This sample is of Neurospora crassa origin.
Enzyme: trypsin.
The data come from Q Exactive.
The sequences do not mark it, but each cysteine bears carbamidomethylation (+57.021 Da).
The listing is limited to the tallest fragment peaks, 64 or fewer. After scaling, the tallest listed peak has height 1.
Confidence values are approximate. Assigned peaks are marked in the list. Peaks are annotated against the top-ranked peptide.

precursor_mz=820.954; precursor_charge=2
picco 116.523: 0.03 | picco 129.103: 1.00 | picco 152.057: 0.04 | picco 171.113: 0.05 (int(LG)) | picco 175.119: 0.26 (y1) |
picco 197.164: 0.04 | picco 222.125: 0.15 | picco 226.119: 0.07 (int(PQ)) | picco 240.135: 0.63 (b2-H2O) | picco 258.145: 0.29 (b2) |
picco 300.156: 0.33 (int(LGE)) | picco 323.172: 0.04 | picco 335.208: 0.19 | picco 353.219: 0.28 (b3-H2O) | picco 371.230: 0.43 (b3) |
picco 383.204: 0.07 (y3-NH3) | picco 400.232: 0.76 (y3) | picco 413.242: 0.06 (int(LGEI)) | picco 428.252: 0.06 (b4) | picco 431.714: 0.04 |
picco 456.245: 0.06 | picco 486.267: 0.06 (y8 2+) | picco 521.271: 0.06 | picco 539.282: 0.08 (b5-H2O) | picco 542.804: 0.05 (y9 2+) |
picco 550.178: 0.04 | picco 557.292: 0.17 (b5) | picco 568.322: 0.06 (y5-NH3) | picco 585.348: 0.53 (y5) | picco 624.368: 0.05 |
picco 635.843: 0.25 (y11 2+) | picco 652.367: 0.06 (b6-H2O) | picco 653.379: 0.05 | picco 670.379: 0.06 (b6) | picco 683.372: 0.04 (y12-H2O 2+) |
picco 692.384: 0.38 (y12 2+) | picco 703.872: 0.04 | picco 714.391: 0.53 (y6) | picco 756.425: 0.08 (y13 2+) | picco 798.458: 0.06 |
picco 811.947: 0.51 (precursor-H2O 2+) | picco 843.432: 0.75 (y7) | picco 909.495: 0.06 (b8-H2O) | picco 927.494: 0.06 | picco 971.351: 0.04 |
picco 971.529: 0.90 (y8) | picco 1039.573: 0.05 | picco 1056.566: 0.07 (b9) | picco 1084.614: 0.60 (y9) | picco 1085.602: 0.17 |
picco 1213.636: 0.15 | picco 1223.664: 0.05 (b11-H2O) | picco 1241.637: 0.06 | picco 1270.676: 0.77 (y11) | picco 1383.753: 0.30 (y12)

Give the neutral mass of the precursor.
1639.893 Da, the result of (m/z minus 1.00728) times 2.

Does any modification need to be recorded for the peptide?
No, there is none to report.

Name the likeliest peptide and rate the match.
EKLGEIKEEGKPQR
Match confidence: secure, 99%

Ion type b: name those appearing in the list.
b2, b3, b4, b5, b6 and b9.

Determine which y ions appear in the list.
y1, y3, y5, y6, y7, y8, y9, y11, y12 and y13.

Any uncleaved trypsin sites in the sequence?
Missed cleavage count: 2; located after K2 and K7.

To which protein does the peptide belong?
60S ribosomal protein L4-A (NCU03757, Q1K7B7), residues 337 to 350.